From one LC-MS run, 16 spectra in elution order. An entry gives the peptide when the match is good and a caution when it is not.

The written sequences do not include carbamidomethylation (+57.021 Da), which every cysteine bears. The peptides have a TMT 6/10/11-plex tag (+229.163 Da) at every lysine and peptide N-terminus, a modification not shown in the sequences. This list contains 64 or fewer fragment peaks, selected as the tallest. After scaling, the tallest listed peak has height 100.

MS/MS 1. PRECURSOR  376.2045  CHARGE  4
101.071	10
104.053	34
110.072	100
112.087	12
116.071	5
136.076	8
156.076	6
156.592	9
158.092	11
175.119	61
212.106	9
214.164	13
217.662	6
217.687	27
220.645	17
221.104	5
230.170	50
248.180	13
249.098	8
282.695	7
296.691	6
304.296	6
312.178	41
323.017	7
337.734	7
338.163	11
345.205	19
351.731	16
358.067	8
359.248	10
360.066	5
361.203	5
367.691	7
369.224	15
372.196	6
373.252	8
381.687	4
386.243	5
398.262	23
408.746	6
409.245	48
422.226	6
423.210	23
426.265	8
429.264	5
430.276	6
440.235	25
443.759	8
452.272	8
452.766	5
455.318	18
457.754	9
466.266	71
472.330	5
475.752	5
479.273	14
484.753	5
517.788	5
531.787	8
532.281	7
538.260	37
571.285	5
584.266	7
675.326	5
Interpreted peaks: 101.07 = imm Q | 104.05 = imm M | 110.07 = imm H | 112.09 = imm R-NH3 | 156.59 = y(2) 2+ | 158.09 = y(1)-NH3 | 175.12 = y(1) | 212.11 = y(3)-NH3 2+ | 230.17 = tag ion | 312.18 = y(2) | 351.73 = b(2) 2+ | 409.25 = b(3) 2+ | 422.23 = y(3)-H2O | 423.21 = y(3)-NH3 | 440.24 = y(3) | 457.75 = b(4)-NH3 2+ | 466.27 = b(4) 2+ | 531.79 = b(5) 2+
Best match: DKN[Deamidated]NMQHR
Confidence: favoured
Could also be: DKNN[Deamidated]MQHR (outside chance)
The doubt is over which residue is modified.
Precursor neutral mass: 1500.789 Da

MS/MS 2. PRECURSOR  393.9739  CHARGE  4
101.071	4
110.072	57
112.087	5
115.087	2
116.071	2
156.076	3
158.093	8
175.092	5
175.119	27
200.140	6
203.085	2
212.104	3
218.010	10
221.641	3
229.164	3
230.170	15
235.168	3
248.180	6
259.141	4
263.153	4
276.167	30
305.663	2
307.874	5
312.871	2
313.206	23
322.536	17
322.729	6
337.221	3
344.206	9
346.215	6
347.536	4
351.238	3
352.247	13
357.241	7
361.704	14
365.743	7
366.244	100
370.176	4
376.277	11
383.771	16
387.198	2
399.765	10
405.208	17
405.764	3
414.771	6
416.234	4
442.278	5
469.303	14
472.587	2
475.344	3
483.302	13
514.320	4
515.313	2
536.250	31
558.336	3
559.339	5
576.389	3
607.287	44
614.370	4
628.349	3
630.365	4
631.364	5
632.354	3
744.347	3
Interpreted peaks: 110.07 = imm H | 112.09 = imm R-NH3 | 158.09 = y(1)-NH3 | 175.09 = int(AM-CO) | 175.12 = y(1) | 203.09 = int(AM) | 230.17 = tag ion | 259.14 = y(2)-NH3 | 276.17 = y(2) | 322.54 = b(5) 3+ | 322.73 = b(2) 2+ | 346.22 = b(6) 3+ | 357.24 = b(3)-H2O 2+ | 366.24 = b(3) 2+ | 387.20 = y(3)-H2O | 405.21 = y(3) | 405.76 = b(4)-H2O 2+ | 414.77 = b(4) 2+ | 483.30 = b(5) 2+ | 536.25 = y(4) | 607.29 = y(5) | 744.35 = y(6)
Best match: KGSPHAMETR selected as M+1
Confidence: secure
Could also be: nothing close
Explained intensity: 63% | Precursor neutral mass: 1571.866 Da (M+1 peak)

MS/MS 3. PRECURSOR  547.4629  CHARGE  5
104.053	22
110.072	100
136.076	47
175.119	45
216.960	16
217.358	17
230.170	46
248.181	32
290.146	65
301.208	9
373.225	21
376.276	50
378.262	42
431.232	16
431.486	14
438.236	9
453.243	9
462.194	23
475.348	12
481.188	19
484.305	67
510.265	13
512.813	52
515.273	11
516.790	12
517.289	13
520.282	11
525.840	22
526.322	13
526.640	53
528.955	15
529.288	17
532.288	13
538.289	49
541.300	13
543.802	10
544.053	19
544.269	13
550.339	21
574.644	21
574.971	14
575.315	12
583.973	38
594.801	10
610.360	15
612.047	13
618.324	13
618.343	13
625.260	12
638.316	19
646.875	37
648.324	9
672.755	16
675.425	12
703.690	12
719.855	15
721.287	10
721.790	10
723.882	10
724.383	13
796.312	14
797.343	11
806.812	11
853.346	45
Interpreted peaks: none
Best match: no confident match
Precursor neutral mass: 2732.278 Da

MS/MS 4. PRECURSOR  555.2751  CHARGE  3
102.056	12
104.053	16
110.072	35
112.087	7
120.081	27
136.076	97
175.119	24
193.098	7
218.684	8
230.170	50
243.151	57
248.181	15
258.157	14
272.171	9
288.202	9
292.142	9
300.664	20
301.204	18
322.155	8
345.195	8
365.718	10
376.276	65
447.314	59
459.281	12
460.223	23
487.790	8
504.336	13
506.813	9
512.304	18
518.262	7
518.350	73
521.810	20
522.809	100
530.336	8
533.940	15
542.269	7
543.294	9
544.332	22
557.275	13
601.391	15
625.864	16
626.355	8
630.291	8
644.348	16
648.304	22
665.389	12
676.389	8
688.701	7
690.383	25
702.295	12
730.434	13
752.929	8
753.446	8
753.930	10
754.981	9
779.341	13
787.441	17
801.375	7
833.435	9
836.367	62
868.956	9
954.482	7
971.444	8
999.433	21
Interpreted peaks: 104.05 = imm M | 136.08 = imm Y | 230.17 = tag ion | 345.20 = b(1) | 376.28 = y(1) | 447.31 = y(2) | 460.22 = b(2) | 518.35 = y(3) | 533.94 = precursor-CH4SO 3+ | 601.39 = y(4)-CH4SO | 630.29 = b(4)-H2O | 648.30 = b(4) | 665.39 = y(4) | 779.34 = b(5) | 836.37 = b(6) | 999.43 = b(7)
Best match: DN[Deamidated]STMGYM[Oxidation]AAK
Confidence: secure
Could also be: nothing close
Precursor mass error: +2.1 ppm | Explained intensity: 43% | Precursor neutral mass: 1662.803 Da

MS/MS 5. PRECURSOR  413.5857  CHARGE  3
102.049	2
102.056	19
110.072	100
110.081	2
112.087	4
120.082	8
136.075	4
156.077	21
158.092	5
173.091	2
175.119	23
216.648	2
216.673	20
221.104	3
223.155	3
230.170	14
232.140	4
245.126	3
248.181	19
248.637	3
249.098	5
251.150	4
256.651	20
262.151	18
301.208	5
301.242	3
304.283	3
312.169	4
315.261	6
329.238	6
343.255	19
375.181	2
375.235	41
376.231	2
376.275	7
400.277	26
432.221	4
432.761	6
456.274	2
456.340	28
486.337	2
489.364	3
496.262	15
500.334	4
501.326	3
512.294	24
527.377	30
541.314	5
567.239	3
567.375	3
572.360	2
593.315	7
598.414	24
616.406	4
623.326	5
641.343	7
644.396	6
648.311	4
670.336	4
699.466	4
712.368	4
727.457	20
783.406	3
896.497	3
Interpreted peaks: 102.06 = imm E | 110.07 = imm H | 112.09 = imm R-NH3 | 158.09 = y(1)-NH3 | 175.12 = y(1) | 223.16 = int(HL-CO) | 230.17 = tag ion | 245.13 = y(2)-NH3 | 251.15 = int(HL) | 256.65 = y(4) 2+ | 262.15 = y(2) | 312.17 = y(5)-H2O 2+ | 315.26 = a(1) | 343.26 = b(1) | 375.24 = y(3) | 432.76 = b(6) 2+ | 456.34 = b(2) | 512.29 = y(4) | 527.38 = b(3) | 598.41 = b(4) | 623.33 = y(5)-H2O | 641.34 = y(5) | 699.47 = a(5) | 712.37 = y(6) | 727.46 = b(5) | 783.41 = y(7) | 896.50 = y(8)
Best match: ILAAEHLSR
Confidence: secure
Could also be: nothing close
Precursor mass error: +0.6 ppm | Explained intensity: 66% | Precursor neutral mass: 1237.735 Da

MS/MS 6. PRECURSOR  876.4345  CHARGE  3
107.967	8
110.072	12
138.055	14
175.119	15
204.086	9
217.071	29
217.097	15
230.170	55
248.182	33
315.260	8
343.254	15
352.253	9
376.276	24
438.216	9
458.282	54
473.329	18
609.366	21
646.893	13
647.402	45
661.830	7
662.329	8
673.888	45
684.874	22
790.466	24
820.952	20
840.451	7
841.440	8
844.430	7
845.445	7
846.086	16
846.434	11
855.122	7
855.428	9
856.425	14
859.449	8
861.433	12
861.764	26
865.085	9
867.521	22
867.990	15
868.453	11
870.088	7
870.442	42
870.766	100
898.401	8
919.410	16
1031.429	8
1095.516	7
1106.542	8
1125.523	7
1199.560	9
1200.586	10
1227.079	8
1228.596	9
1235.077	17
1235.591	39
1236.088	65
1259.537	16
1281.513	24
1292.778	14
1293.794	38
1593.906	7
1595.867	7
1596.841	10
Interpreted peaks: 230.17 = tag ion | 376.28 = y(1) | 473.33 = y(2) | 609.37 = y(9) 2+ | 673.89 = y(10) 2+ | 790.47 = y(5) | 870.44 = precursor-H2O 3+ | 870.77 = precursor-NH3 3+ | 919.41 = b(13) 2+ | 1031.43 = b(6) | 1106.54 = y(16) 2+ | 1281.51 = b(8) | 1596.84 = y(12)
Best match: GEYCYELDETAVRPGYPK, carrying a sodium ion in place of a proton (+21.982 Da) at an undetermined site
Confidence: uncertain
Could also be: nothing close
Precursor neutral mass: 2626.282 Da

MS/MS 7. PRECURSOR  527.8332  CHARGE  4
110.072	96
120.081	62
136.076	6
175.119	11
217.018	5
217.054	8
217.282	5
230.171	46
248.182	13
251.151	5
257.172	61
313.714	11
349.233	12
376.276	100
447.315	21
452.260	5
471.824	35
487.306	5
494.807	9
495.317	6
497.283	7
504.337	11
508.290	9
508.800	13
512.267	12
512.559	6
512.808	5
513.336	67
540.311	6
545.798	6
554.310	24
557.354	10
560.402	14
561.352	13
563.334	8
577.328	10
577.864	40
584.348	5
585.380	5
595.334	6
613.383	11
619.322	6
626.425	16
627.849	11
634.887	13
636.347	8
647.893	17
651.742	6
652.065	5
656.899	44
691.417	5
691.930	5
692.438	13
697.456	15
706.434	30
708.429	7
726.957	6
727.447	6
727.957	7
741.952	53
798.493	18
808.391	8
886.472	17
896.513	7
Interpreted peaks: 110.07 = imm H | 230.17 = tag ion | 251.15 = int(LH) | 257.17 = y(2) 2+ | 313.71 = y(3) 2+ | 349.23 = y(4) 2+ | 376.28 = y(1) | 471.82 = b(4) 2+ | 513.34 = y(2) | 577.86 = b(6) 2+ | 585.38 = b(3) | 613.38 = b(7) 2+ | 626.43 = y(3) | 647.89 = b(8)-H2O 2+ | 656.90 = b(8) 2+ | 697.46 = y(4) | 706.43 = b(9) 2+ | 741.95 = b(10) 2+ | 798.49 = b(11) 2+
Best match: ELLKPN[Deamidated]ASVALHK
Confidence: secure
Could also be: nothing close
Precursor mass error: +3.0 ppm | Explained intensity: 60% | Precursor neutral mass: 2107.304 Da

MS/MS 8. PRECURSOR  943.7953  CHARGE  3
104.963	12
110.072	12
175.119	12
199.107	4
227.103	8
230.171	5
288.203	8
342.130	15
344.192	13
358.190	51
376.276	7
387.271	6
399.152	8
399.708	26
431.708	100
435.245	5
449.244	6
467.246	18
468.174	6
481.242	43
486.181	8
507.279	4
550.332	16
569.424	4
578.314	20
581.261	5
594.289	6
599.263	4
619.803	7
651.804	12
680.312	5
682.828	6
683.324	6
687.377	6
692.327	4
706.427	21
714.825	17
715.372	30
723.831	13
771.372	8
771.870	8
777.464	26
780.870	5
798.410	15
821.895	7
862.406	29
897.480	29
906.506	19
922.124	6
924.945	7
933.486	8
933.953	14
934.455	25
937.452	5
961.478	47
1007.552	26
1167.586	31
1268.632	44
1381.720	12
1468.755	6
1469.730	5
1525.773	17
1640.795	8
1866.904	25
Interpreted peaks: 110.07 = imm H | 175.12 = y(1) | 199.11 = int(PE-CO) | 227.10 = int(PE) | 230.17 = tag ion | 288.20 = y(2) | 342.13 = int(PED) | 358.19 = b(4) 2+ | 387.27 = y(3) | 399.15 = int(PEDG) | 431.71 = b(5) 2+ | 481.24 = b(6) 2+ | 486.18 = int(PEDGS) | 507.28 = b(2) | 550.33 = y(4) | 578.31 = b(3) | 594.29 = b(8) 2+ | 599.26 = int(PEDGSL) | 651.80 = b(9) 2+ | 680.31 = b(10) 2+ | 687.38 = a(4) | 706.43 = y(6) | 714.83 = b(11)-H2O 2+ | 715.37 = b(4) | 723.83 = b(11) 2+ | 771.37 = b(12)-H2O 2+ | 771.87 = b(12)-H2O 2+ 13C | 777.46 = y(7) | 798.41 = b(5)-CH4SO | 821.90 = b(13)-H2O 2+ | 862.41 = b(5) | 897.48 = b(6)-CH4SO | 906.51 = y(8) | 924.95 = y(17)-H2O 2+ | 933.49 = a(6) | 933.95 = y(17) 2+ | 934.46 = y(17) 2+ 13C | 937.45 = precursor-NH3 3+ | 961.48 = b(6) | 1007.55 = y(9) | 1167.59 = y(10) | 1268.63 = y(11) | 1381.72 = y(12) | 1468.76 = y(13) | 1525.77 = y(14) | 1640.80 = y(15) | 1866.90 = y(17)
Best match: YNAHM[Oxidation]VPEDGSLTCTEAGVYVLR selected as M+2
Confidence: secure
Could also be: nothing close
Explained intensity: 86% | Precursor neutral mass: 2828.364 Da (M+2 peak)

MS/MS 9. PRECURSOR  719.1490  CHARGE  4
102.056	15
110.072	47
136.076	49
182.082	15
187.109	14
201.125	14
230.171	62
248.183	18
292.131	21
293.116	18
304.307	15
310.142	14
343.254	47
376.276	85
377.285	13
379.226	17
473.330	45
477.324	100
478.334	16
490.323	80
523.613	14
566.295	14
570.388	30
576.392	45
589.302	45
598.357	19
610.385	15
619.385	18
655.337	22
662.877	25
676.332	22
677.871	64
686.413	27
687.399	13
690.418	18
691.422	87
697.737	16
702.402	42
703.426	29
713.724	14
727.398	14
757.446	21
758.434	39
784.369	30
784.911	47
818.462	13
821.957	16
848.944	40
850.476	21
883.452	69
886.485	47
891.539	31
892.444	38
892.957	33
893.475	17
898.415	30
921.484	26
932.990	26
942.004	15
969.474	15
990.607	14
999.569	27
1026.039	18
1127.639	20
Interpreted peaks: 102.06 = imm E | 110.07 = imm H | 230.17 = tag ion | 376.28 = y(1) | 477.32 = y(2) | 523.61 = b(9) 3+ | 566.30 = b(10) 3+ | 576.39 = y(3) | 598.36 = b(6) 2+ | 662.88 = b(7) 2+ | 691.42 = y(4) | 727.40 = b(8) 2+ | 784.91 = b(9) 2+ | 848.94 = b(10) 2+ | 883.45 = b(11)-H2O 2+ | 891.54 = y(6) | 932.99 = b(12)-H2O 2+ | 942.00 = b(12) 2+ | 990.61 = y(7) | 1026.04 = b(14)-H2O 2+
Best match: KAHDWVEEDQSVVSIDVTK selected as M+1
Confidence: secure
Could also be: nothing close
Explained intensity: 40% | Precursor neutral mass: 2872.567 Da (M+1 peak)

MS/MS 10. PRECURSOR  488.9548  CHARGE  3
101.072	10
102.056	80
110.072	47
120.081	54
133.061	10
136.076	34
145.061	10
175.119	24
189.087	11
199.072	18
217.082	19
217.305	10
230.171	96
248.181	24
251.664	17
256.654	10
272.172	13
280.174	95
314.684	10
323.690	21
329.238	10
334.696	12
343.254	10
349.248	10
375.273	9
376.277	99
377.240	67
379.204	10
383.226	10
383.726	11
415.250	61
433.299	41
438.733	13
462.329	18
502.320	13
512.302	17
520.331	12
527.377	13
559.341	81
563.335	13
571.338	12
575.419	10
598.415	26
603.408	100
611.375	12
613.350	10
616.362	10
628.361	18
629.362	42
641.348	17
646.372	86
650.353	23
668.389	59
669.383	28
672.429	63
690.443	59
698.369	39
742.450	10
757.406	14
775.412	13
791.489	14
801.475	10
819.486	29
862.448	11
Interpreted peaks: 102.06 = imm E | 120.08 = imm F | 145.06 = int(SG) | 189.09 = int(SE-CO) | 199.07 = int(SE-H2O) | 217.08 = int(SE) | 230.17 = tag ion | 251.66 = y(3) 2+ | 280.17 = y(4) 2+ | 314.68 = y(5)-H2O 2+ | 323.69 = y(5) 2+ | 349.25 = a(1) | 376.28 = y(1) | 377.24 = b(1) | 379.20 = y(6)-H2O 2+ | 433.30 = y(2) | 462.33 = a(2) | 502.32 = y(3) | 559.34 = y(4) | 575.42 = a(3) | 603.41 = b(3) | 628.36 = y(5)-H2O | 646.37 = y(5) | 672.43 = b(4)-H2O | 690.44 = b(4) | 757.41 = y(6)-H2O | 775.41 = y(6) | 791.49 = a(5) | 801.48 = b(5)-H2O | 819.49 = b(5) | 862.45 = y(7)
Best match: FLLSESGS[Dehydrated]GK
Confidence: probable
Could also be: nothing close
Precursor mass error: +2.5 ppm | Explained intensity: 64% | Precursor neutral mass: 1463.843 Da

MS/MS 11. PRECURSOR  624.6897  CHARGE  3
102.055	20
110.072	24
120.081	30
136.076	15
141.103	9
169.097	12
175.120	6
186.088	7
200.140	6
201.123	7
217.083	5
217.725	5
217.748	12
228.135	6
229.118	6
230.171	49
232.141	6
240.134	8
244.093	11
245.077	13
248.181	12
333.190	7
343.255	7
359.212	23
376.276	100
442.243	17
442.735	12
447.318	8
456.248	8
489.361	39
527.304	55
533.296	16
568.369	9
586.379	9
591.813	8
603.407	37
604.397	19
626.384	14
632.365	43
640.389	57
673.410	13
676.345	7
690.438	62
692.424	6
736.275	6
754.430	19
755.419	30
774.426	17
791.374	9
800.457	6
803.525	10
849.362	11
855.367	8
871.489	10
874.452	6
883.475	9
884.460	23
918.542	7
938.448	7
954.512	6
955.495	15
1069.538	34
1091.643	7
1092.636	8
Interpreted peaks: 102.06 = imm E | 141.10 = int(PA-CO) | 169.10 = int(PA) | 200.14 = int(LN-CO) | 201.12 = int(LS) | 228.14 = int(LN) | 229.12 = int(N[Deamidated]L) | 230.17 = tag ion | 244.09 = int(NE) | 359.21 = b(1) | 376.28 = y(1) | 489.36 = y(2) | 527.30 = b(3) | 586.38 = y(3)-NH3 | 603.41 = y(3) | 640.39 = b(4) | 673.41 = y(4)-NH3 | 690.44 = y(4) | 754.43 = b(5) | 803.53 = y(5) | 883.48 = b(6) | 918.54 = y(6) | 954.51 = b(7) | 1069.54 = b(8)
Best match: EPALNEAN[Deamidated]LSNLK
Confidence: uncertain
Could also be: EPALN[Deamidated]EANLSNLK (outside chance)
The doubt is over which residue is modified.
Precursor neutral mass: 1871.047 Da

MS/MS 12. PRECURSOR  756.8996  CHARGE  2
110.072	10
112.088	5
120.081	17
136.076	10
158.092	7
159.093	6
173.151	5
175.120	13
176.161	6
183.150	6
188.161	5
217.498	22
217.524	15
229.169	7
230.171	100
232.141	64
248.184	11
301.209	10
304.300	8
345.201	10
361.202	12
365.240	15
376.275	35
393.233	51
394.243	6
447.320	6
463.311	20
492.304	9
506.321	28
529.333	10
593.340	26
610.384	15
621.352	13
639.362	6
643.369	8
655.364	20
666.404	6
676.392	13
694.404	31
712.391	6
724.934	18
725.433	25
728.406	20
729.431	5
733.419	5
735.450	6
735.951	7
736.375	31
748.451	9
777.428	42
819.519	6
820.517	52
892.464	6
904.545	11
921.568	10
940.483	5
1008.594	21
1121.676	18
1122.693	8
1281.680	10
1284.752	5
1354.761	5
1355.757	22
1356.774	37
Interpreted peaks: 112.09 = imm R-NH3 | 120.08 = imm F | 136.08 = imm Y | 158.09 = y(1)-NH3 | 175.12 = y(1) | 230.17 = tag ion | 232.14 = y(2) | 365.24 = a(1) | 393.23 = b(1) | 492.30 = b(2) | 621.35 = b(3) | 736.38 = b(4) | 777.43 = y(7) | 892.46 = y(8) | 1281.68 = b(9)
Best match: YVEN[Deamidated]FGLIDGR
Confidence: secure
Could also be: nothing close
Precursor mass error: +1.6 ppm | Explained intensity: 37% | Precursor neutral mass: 1511.785 Da

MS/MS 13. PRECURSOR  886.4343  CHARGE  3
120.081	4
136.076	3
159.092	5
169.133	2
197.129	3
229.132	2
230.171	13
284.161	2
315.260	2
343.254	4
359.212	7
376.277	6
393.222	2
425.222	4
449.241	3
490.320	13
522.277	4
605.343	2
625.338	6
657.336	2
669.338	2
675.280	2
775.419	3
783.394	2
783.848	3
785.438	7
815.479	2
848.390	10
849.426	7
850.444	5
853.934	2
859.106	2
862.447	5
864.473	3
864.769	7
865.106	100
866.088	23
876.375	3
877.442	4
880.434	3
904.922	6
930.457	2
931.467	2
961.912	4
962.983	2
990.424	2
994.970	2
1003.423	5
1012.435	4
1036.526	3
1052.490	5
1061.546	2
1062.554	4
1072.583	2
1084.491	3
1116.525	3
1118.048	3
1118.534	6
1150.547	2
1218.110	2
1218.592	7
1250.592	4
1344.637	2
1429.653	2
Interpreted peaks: 120.08 = imm F | 136.08 = imm Y | 230.17 = tag ion | 359.21 = b(1) | 376.28 = y(1) | 393.22 = y(5)-CH4SO 2+ | 425.22 = y(5) 2+ | 490.32 = y(2) | 522.28 = b(2) | 605.34 = y(3) | 625.34 = y(9)-CH4SO 2+ | 657.34 = y(9) 2+ | 669.34 = b(3) | 783.39 = b(5) | 785.44 = y(5)-CH4SO | 849.43 = y(5) | 865.11 = precursor-CH4SO 3+ | 880.43 = precursor-H2O 3+ | 930.46 = b(6) | 931.47 = b(6) 13C | 962.98 = y(16)-CH4SO 2+ | 994.97 = y(16) 2+ | 1116.53 = b(8) | 1344.64 = b(10)
Best match: EYFGGFGEVESIELPM[Oxidation]DNK with a sodium ion in place of a proton (+21.982 Da) (unlocalised)
Confidence: favoured
Could also be: EYFGGFGEVESIELP[Oxidation]MDNK with a sodium ion in place of a proton (+21.982 Da); the site is not settled (outside chance)
The doubt is over which residue is modified.
Precursor neutral mass: 2656.281 Da

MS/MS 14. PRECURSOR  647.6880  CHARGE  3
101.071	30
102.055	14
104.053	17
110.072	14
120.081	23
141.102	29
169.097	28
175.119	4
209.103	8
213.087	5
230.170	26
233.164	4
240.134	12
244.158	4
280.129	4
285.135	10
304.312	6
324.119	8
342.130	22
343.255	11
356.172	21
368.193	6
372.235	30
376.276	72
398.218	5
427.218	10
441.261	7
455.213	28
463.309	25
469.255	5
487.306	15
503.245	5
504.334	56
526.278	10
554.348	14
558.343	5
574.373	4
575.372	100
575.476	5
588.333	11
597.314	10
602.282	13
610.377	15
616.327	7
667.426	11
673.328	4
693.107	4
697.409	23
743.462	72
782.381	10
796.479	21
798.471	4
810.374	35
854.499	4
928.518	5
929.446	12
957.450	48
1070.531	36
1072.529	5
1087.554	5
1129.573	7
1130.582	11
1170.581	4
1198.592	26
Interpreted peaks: 102.06 = imm E | 104.05 = imm M | 120.08 = imm F | 230.17 = tag ion | 343.26 = b(1) | 376.28 = y(1) | 463.31 = y(2) | 554.35 = b(3) | 610.38 = y(3) | 667.43 = b(4) | 697.41 = y(4) | 796.48 = b(5) | 1129.57 = b(8) | 1130.58 = b(8) 13C
Best match: IPNIEMSDLSFSK selected as M+2
Confidence: probable
Could also be: nothing close
Explained intensity: 26% | Precursor neutral mass: 1940.042 Da (M+2 peak)

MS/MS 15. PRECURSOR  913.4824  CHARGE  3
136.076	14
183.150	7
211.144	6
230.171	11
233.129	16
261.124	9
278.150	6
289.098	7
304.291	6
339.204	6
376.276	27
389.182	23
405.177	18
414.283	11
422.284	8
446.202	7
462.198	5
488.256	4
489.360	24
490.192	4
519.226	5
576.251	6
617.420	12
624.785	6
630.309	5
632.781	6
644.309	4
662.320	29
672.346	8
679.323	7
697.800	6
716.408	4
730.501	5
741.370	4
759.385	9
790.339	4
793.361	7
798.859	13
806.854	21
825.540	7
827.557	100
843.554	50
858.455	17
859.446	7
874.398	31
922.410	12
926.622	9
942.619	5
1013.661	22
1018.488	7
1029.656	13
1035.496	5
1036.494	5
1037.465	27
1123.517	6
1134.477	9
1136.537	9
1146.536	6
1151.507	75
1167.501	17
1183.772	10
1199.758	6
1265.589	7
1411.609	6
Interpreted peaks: 136.08 = imm Y | 230.17 = tag ion | 233.13 = int(PY-CO) | 261.12 = int(PY) | 376.28 = y(1) | 389.18 = int(PYQ) | 422.28 = y(5) 2+ | 446.20 = int(PYQG) | 488.26 = b(2) | 489.36 = y(2) | 490.19 = int(PDYN) | 617.42 = y(3) | 644.31 = b(4)-H2O | 662.32 = b(4) | 730.50 = y(4) | 741.37 = b(5)-H2O | 843.55 = y(5) | 874.40 = b(6) | 942.62 = y(6) | 1029.66 = y(7) | 1037.47 = b(7) | 1123.52 = a(8) | 1134.48 = b(8)-NH3 | 1151.51 = b(8) | 1199.76 = y(9) | 1411.61 = b(10)
Best match: EESSPDYNPYQGISVP[Oxidation]LQLK
Confidence: uncertain
Could also be: EESSPDYNP[Oxidation]YQGISVPLQLK (outside chance)
The doubt is over which residue is modified.
Precursor neutral mass: 2737.425 Da

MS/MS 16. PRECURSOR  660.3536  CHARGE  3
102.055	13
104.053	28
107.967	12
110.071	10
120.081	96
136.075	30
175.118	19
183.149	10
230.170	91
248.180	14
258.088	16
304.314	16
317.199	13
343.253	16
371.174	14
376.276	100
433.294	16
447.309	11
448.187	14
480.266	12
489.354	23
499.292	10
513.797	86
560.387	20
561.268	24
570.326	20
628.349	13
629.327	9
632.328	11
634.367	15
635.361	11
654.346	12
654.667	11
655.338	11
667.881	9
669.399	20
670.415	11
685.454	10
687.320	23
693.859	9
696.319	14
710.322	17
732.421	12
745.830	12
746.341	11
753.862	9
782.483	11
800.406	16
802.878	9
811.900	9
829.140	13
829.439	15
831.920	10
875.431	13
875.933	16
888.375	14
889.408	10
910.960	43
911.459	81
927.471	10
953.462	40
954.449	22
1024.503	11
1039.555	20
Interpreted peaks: 104.05 = imm M | 136.08 = imm Y | 230.17 = tag ion | 317.20 = b(1) | 376.28 = y(1) | 480.27 = b(2) | 489.35 = y(2) | 513.80 = y(7) 2+ | 560.39 = y(3) | 654.35 = precursor-H2O 3+ | 654.67 = precursor-NH3 3+ | 693.86 = y(10) 2+ | 831.92 = y(12) 2+ | 953.46 = b(6) | 1024.50 = b(7)
Best match: SYLNMDAIMEAIK with a sodium ion in place of a proton (+21.982 Da) (unlocalised)
Confidence: probable
Could also be: nothing close
Precursor neutral mass: 1978.039 Da

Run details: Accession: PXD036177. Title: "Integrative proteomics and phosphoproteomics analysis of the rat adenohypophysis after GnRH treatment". Biological source: Rattus norvegicus. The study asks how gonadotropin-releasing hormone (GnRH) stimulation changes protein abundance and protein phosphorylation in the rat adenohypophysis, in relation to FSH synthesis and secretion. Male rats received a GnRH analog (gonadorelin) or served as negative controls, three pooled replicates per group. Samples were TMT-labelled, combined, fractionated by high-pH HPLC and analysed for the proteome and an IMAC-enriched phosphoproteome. The sample: material: adenohypophysis; multiplexed conditions: negative control and GnRH (gonadorelin) treated. Digestion was done with trypsin. How were the spectra acquired? On Q Exactive HF, using HCD.